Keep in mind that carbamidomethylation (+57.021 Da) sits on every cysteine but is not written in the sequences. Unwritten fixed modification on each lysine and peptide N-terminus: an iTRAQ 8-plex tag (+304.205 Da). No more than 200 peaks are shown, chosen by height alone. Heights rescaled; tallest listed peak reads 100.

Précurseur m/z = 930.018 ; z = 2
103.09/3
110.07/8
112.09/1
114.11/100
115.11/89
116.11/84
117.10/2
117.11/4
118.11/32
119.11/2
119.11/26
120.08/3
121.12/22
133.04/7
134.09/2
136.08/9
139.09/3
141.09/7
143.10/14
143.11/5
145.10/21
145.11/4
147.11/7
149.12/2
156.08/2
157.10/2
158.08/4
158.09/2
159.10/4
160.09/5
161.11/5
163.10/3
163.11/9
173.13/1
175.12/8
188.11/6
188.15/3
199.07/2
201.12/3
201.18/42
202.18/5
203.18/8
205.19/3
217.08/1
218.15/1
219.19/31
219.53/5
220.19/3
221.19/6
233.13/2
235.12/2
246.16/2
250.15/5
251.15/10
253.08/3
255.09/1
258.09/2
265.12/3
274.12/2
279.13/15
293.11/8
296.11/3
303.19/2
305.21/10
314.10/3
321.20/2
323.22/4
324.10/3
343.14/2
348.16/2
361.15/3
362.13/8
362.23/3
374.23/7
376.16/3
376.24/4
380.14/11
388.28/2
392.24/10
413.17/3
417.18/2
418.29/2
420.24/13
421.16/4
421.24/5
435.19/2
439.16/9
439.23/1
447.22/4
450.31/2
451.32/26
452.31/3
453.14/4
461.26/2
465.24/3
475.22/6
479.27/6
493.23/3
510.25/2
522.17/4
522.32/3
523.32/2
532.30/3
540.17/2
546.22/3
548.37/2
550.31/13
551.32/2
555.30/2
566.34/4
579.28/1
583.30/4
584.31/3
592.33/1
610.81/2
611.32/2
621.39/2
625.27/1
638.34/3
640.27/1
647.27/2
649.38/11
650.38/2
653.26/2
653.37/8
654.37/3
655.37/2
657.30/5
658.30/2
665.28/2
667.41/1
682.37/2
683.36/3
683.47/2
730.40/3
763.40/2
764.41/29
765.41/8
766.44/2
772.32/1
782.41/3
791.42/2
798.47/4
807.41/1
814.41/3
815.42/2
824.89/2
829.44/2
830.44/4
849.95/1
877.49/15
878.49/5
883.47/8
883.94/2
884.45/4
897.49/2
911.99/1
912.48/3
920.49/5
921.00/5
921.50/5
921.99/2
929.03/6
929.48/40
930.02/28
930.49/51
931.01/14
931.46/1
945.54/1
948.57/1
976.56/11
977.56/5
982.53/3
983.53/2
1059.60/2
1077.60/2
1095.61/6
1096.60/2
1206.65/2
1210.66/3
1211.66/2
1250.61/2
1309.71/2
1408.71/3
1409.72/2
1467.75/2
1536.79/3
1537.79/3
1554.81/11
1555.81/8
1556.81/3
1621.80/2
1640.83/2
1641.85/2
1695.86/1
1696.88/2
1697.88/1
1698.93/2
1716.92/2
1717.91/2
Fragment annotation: 114.11 [reporter], 115.11 [reporter], 116.11 [reporter], 117.11 [reporter], 118.11 [reporter], 119.11 [reporter], 119.11 [reporter], 121.12 [reporter], 392.24 [b1], 451.32 [y1], 452.31 [y1 isotope], 461.26 [b2-H2O], 479.27 [b2], 522.32 [a3], 523.32 [a3 isotope], 532.30 [b3-H2O], 550.31 [b3], 566.34 [y2], 621.39 [a4], 649.38 [b4], 650.38 [b4 isotope], 653.37 [y3], 654.37 [y3 isotope], 655.37 [y3 2nd isotope], 682.37 [y10-NH3++], 764.41 [b5], 765.41 [b5 isotope], 782.41 [y4], 877.49 [b6], 878.49 [b6 isotope], 883.47 [y5], 921.00 [precursor-H2O++], 921.50 [precursor-H2O++ isotope], 930.02 [precursor++], 976.56 [b7], 977.56 [b7 isotope], 982.53 [y6], 983.53 [y6 isotope], 1059.60 [b8-H2O], 1077.60 [b8], 1095.61 [y7], 1206.65 [b9], 1210.66 [y8], 1211.66 [y8 isotope], 1309.71 [y9], 1408.71 [b11], 1409.72 [b11 isotope]
Rank 1: SSAVDLVTESDK
Certainty: 99%
Share of listed intensity explained: 46%
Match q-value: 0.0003
Source protein: Inositol-1-monophosphatase (C7M84_008321, A0A3R7M590)
Residues: 38-49

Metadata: The sample was sourced from Penaeus vannamei. Conditions of this sample: material: hepatopancreas; treatment: white spot syndrome virus infection; time: 12 h post infection. The protease used was trypsin. Source instrument: Q Exactive HF.